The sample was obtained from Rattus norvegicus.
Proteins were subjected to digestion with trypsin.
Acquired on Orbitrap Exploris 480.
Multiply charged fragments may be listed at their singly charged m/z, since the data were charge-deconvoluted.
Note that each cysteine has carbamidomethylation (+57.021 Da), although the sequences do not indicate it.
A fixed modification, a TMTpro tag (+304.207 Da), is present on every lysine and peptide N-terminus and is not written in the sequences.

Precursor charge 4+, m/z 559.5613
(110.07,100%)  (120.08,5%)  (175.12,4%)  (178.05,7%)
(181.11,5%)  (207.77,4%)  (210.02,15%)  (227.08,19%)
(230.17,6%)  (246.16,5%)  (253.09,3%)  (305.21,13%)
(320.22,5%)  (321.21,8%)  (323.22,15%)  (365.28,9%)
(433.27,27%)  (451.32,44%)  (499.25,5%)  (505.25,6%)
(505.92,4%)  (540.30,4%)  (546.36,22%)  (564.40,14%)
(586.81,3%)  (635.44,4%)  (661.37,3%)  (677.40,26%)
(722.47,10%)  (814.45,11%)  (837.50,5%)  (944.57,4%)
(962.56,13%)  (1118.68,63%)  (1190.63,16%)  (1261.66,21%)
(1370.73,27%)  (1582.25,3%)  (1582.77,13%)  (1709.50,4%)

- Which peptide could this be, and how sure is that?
  QLMHTFQAHDSAIK
Reliability: confident, 99%

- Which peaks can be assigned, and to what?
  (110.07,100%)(imm H)  (120.08,5%)(imm F)  (175.12,4%)(n/a)  (178.05,7%)(n/a)
(181.11,5%)(n/a)  (207.77,4%)(n/a)  (210.02,15%)(n/a)  (227.08,19%)(n/a)
(230.17,6%)(n/a)  (246.16,5%)(n/a)  (253.09,3%)(int HD)  (305.21,13%)(cleaved tag)
(320.22,5%)(n/a)  (321.21,8%)(n/a)  (323.22,15%)(n/a)  (365.28,9%)(n/a)
(433.27,27%)(b1)  (451.32,44%)(y1)  (499.25,5%)(n/a)  (505.25,6%)(b10+++)
(505.92,4%)(n/a)  (540.30,4%)(n/a)  (546.36,22%)(b2)  (564.40,14%)(y2)
(586.81,3%)(b7-H2O++)  (635.44,4%)(y3)  (661.37,3%)(n/a)  (677.40,26%)(b3)
(722.47,10%)(y4)  (814.45,11%)(b4)  (837.50,5%)(y5)  (944.57,4%)(n/a)
(962.56,13%)(n/a)  (1118.68,63%)(n/a)  (1190.63,16%)(b7)  (1261.66,21%)(b8)
(1370.73,27%)(n/a)  (1582.25,3%)(n/a)  (1582.77,13%)(b11-H2O)  (1709.50,4%)(n/a)

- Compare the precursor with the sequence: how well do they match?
  Taking 559.5605 as the calculated m/z, the error equals +1.5 ppm.

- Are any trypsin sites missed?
  The peptide contains none.

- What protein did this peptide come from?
  Dmx-like 2 (Dmxl2, F1M3W5), residues 2953 to 2966.